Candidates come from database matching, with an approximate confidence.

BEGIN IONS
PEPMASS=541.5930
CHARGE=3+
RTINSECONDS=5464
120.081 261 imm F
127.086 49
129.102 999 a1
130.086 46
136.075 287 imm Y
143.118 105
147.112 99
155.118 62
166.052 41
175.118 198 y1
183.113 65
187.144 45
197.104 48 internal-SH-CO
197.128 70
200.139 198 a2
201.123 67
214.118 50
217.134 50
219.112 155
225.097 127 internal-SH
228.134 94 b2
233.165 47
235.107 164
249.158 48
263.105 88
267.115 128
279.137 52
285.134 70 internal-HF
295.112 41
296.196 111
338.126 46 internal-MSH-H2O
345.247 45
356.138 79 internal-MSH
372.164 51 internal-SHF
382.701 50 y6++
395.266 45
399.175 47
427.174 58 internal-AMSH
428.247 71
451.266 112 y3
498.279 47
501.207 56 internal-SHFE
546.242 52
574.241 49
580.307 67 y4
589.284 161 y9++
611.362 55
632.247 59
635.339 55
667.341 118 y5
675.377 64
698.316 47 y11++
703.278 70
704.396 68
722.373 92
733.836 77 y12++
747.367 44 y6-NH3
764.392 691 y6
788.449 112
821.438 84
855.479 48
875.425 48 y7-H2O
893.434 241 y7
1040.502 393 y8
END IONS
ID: (cam)-VAMSHFEPSEYIR, 0.85
Theoretical neutral mass: 1621.7559 Da | Precursor mass error: +0.8 ppm | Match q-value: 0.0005 | Protein: Aconitate hydratase, mitochondrial (Aco2, Q99KI0) | Organism: Mus musculus | Precursor neutral mass: 1621.757 Da | Residues whose order the peaks leave open: M3-S4, Y11-I12

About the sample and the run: Derived from Mus musculus. The sample: genotype: wild type. Proteolysis was carried out with trypsin. The spectra come from Q Exactive Plus, and fragmentation was by HCD.